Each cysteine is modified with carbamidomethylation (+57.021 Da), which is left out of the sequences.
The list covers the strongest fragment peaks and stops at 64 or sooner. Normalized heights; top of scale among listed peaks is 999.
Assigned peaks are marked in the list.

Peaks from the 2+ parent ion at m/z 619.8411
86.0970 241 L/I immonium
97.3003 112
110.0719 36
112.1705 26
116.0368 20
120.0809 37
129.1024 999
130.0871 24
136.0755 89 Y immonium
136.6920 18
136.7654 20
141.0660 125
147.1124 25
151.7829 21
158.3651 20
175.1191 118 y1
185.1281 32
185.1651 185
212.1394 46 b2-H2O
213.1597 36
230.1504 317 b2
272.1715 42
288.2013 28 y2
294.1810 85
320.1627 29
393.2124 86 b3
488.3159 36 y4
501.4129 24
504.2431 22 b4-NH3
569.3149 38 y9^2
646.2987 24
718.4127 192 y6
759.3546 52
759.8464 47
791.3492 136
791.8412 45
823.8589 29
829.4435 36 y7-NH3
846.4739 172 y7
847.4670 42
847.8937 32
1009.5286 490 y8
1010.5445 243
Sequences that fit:
1. TKYQTELSLR, probability 0.99
Modified residues: none
Elemental formula: C54H91N15O18
Monoisotopic mass: 1237.6667 Da
Intensity explained: 43%
Backbone bonds with an ion: 7 of 9
Residues the ladder does not order: T5-E6, L7-S8

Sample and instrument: The protease used was trypsin. Spectrometer: Q Exactive.